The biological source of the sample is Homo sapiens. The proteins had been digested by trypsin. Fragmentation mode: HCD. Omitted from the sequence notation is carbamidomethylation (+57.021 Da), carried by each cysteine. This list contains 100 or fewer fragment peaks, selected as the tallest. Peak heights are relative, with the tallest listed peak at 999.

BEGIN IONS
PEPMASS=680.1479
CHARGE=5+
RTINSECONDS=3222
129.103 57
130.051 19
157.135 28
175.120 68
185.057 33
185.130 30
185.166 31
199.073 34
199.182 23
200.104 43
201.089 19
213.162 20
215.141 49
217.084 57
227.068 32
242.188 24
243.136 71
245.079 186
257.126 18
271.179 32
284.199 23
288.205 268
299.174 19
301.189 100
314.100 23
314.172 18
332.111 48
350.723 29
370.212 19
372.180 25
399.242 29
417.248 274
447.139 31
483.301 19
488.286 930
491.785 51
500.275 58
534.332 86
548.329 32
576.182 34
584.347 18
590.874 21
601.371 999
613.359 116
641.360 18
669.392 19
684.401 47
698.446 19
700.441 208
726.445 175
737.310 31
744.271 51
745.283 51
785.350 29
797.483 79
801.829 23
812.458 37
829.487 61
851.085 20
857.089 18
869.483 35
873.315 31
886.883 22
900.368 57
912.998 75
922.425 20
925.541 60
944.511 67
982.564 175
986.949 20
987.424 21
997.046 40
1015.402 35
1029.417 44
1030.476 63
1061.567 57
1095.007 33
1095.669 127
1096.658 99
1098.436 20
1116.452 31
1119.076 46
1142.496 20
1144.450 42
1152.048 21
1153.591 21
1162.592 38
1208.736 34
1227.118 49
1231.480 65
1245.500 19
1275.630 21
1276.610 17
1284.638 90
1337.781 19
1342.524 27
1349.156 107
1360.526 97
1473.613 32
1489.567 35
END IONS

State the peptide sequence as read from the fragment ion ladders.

The precursor ion at m/z 680.1479 carries charge 5+, so its neutral mass is 3395.703 Da.

The y ladder begins at 19.018 (water plus a proton) and is read from the C-terminus:
y1 175.120: +156.102 = R
y2 288.205: +113.085 = L/I
y3 417.248: +129.043 = E
y4 488.286: +71.038 = A
y5 601.371: +113.085 = L/I
y6 700.441: +99.070 = V
y7 829.487: +129.046 = E
y8 944.511: +115.024 = D
From: last y ion; to: whole peptide (MH+); difference: 2452.20 = a gap of unknown composition

Take a proton (1.007) as the start and read the b series from the N-terminus:
b2 242.188: +241.181 = a gap (could be K + L/I, in either order)
b4 500.275: +258.087 = perhaps E + E
b5 613.359: +113.084 = L/I
b6 726.445: +113.086 = L/I
b7 797.483: +71.038 = A
b8 925.541: +128.058 = Q
b9 982.564: +57.023 = G
b11 1208.736: +226.172 = perhaps L/I + L/I
b12 1337.781: +129.045 = E

Between the cleavages of b 1337.781 and y 944.511, by the precursor mass: 1115.43 = a gap of unknown composition

Together the steps give [241.181][258.087]LLAQG[226.172]E[1115.43]DEVLAELR, with each open stretch written as its mass. L = Leu or Ile.

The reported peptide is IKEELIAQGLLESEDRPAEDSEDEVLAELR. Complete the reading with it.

241.181 Da is IK, whose residues add up to 241.179.
258.087 Da is EE, whose residues add up to 258.085.
226.172 Da is LL, whose residues add up to 226.168.
1115.43 Da is SEDRPAEDSE, whose residues add up to 1115.437.
Its calculated mass is 3395.694 Da, and the precursor gives 3395.703.

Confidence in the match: 98%
Assigned peaks:
- 157.135: int(IA-CO)
- 175.120: y1+
- 185.130: int(IA)
- 185.166: int(VL-CO)
- 199.073: int(ES-H2O)
- 200.104: int(AQ)
- 201.089: int(AE)
- 213.162: int(VL)
- 215.141: int(EL-CO)
- 217.084: int(ES)
- 227.068: int(ED-H2O)
- 242.188: b2+
- 243.136: int(EL)
- 245.079: int(ED)
- 257.126: int(AQG)
- 271.179: y2-NH3+
- 284.199: int(GLL)
- 288.205: y2+
- 299.174: int(QGL)
- 301.189: y5++
- 314.100: int(SED-H2O)
- 314.172: int(LAE)
- 332.111: int(SED)
- 350.723: y6++
- 370.212: int(IAQG)
- 372.180: int(EEL)
- 399.242: b7++
- 417.248: y3+
- 447.139: int(DSED)
- 488.286: y4+
- 491.785: b9++
- 500.275: b4+
- 548.329: b10++
- 584.347: y5-NH3+
- 601.371: y5+
- 613.359: b5+
- 669.392: b12++
- 698.446: a6+
- 700.441: y6+
- 726.445: b6+
- 797.483: b7+
- 812.458: y7-NH3+
- 829.487: y7+
- 912.998: b16++
- 925.541: b8+
- 944.511: y8+
- 982.564: b9+
- 997.046: b18++
- 1030.476: y18++
- 1061.567: b19++
- 1095.007: y19++
- 1119.076: b20++
- 1153.591: b21-H2O++
- 1162.592: b21++
- 1208.736: b11+
- 1227.118: b22++
- 1284.638: b23++
- 1337.781: b12+
- 1349.156: b24++